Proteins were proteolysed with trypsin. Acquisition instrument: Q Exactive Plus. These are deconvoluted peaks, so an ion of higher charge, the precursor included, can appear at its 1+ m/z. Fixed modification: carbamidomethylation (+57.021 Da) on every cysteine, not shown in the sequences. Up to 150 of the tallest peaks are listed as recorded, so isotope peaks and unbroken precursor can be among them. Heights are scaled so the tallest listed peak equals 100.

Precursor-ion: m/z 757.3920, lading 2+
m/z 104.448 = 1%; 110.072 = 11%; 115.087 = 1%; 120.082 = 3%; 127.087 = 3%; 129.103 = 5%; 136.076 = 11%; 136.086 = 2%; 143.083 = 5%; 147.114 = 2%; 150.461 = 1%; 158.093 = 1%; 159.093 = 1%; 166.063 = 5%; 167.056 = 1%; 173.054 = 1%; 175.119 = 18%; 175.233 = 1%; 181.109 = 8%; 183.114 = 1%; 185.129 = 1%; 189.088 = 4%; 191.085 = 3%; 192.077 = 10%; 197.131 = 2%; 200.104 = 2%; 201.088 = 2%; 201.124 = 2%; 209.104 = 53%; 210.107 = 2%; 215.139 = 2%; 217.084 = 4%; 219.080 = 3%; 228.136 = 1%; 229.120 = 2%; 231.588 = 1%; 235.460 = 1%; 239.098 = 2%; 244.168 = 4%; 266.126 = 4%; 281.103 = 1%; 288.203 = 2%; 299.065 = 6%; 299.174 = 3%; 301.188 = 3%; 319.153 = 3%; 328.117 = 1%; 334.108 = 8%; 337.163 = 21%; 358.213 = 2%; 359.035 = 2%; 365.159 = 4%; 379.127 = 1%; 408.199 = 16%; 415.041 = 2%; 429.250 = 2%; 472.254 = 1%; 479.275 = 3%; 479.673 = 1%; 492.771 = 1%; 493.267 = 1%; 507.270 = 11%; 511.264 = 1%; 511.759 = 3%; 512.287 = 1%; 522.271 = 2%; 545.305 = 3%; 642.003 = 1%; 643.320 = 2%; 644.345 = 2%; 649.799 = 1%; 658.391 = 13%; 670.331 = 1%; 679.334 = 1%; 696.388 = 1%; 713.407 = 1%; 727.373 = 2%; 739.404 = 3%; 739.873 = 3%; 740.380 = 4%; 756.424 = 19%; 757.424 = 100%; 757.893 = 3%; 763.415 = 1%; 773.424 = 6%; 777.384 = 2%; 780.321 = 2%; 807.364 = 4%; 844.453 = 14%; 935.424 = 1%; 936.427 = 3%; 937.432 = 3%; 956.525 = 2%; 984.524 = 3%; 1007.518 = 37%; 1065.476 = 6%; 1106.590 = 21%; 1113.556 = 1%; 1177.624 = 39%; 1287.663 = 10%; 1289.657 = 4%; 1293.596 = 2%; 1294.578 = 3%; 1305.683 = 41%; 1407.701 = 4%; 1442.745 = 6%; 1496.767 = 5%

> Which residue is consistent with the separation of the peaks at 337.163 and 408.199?
Spacing 71.036 -> alanine (A), residue mass 71.037.

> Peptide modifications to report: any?
The answer is no.

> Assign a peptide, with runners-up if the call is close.
AHQAVYADILAADR
Probability: 99%

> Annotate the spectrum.
110.072 (H immonium); 115.087 (internal AA-CO); 136.076 (Y immonium); 143.083 (internal AA); 158.093 (y1-NH3); 175.119 (y1); 181.109 (a2); 185.129 (internal LA); 200.104 (internal QA); 201.124 (internal DI-CO); 209.104 (b2); 210.107 (b2 iso1); 229.120 (internal DI); 266.126 (internal HQ); 299.174 (internal QAV); 319.153 (b3-H2O); 337.163 (b3); 408.199 (b4); 479.275 (a5); 507.270 (b5); 545.305 (y5); 644.345 (y12-H2O^2); 658.391 (y6); 670.331 (b6); 773.424 (y7); 844.453 (y8); 1007.518 (y9); 1106.590 (y10); 1177.624 (y11); 1287.663 (y12-H2O); 1305.683 (y12); 1442.745 (y13)

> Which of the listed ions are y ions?
y1, y5, y6, y7, y8, y9, y10, y11, y12 and y13.

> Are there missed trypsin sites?
Zero.